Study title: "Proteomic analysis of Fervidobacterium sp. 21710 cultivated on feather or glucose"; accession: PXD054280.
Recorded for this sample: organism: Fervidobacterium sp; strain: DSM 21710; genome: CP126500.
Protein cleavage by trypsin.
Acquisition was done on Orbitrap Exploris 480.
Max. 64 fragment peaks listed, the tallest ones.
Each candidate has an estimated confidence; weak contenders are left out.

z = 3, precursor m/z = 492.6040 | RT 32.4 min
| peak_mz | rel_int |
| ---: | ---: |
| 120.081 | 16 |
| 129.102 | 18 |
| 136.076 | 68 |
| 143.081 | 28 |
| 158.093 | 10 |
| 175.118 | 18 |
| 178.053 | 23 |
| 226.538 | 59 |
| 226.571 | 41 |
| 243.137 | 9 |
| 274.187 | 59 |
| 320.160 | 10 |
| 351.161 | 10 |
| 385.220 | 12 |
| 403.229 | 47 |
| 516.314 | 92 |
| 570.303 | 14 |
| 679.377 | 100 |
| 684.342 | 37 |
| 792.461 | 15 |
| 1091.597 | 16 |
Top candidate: AANKGQNLYIEVR 99%
Molecular formula: C64H106N20O20
Calculated monoisotopic mass: 1474.7892 Da
Error: +0.6 ppm
Bonds covered: 9 of 12
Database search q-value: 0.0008
Precursor neutral mass: 1474.790 Da
Order not fixed by the main ion series: N3-K4, G5-Q6
Matched peaks: y_1 = 175.12 | y_2 = 274.19 | y_3 = 403.23 | y_4 = 516.31 | y_5 = 679.38 | y_6 = 792.46 | b_2 = 143.08 | b_4 = 385.22 | b_6 = 570.30 | b_7 = 684.34 | y_1-NH3 = 158.09 | imm(Y) = 136.08